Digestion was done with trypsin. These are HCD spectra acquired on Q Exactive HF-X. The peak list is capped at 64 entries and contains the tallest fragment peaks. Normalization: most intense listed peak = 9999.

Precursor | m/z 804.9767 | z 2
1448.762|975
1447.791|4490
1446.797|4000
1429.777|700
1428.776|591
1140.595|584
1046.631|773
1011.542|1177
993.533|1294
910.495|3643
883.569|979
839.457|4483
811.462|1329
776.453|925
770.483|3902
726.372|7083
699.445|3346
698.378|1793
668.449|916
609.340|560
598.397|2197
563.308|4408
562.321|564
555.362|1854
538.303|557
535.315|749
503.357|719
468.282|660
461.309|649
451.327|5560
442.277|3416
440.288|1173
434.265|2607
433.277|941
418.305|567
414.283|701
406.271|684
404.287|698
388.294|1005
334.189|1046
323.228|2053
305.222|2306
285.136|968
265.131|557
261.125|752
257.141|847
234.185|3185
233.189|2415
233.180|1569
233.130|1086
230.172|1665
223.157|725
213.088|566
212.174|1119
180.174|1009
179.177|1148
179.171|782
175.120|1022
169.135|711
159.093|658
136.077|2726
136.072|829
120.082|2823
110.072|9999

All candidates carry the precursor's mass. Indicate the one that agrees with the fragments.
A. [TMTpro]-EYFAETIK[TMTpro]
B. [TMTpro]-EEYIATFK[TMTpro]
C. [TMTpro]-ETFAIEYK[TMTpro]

B = [TMTpro]-EEYIATFK[TMTpro].

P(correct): 90%
Assignments:
120.082  imm(F)
136.077  imm(Y)
406.271  a1+
433.277  y5-H2O++
434.265  b1+
451.327  y1+
535.315  a2+
563.308  b2+
598.397  y2+
698.378  a3+
699.445  y3+
726.372  b3+
770.483  y4+
811.462  a4+
839.457  b4+
883.569  y5+
910.495  b5+
993.533  b6-H2O+
1011.542  b6+
1046.631  y6+
1140.595  b7-H2O+